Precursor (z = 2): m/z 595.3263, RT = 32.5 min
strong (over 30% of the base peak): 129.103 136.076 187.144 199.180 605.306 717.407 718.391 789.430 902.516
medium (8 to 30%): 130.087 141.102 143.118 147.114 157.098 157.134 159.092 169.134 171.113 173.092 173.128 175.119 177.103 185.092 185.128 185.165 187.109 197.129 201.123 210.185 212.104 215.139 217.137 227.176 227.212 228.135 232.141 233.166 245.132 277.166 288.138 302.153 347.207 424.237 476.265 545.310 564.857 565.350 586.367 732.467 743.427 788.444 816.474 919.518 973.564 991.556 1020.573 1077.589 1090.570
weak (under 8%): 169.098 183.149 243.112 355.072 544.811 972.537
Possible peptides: {"VGMLALEMLGR": "secure"}
Formula: C51H92N14O14S2; Error: +1.8 ppm; Share of listed intensity explained: 33%; Neutral mass: 1188.638 Da; Order not fixed by the main ion series: M8-L9
Peak assignments:
175.119,y1 +R
232.141,y2 +G
476.265,y4 +ML
605.306,y5 +E
718.391,y6 +L
789.430,y7 +A
902.516,y8 +L
1090.570,y10 +GM
157.098,b2 +VG
288.138,b3 +M
129.103,a2
302.153,int GML

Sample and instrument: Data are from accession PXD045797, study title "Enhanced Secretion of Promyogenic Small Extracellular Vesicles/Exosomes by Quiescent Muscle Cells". The sample was sourced from Mus musculus. Recorded for this sample: strain: C2C12A2 myoblast subclone; material: small extracellular vesicles (exosomes) from culture supernatant; extract: ultracentrifugation exosome pellet, SDS-PAGE in-gel trypsin digest. Protein digestion was performed with trypsin. Note that the data were acquired on Orbitrap Exploris 240 with HCD fragmentation.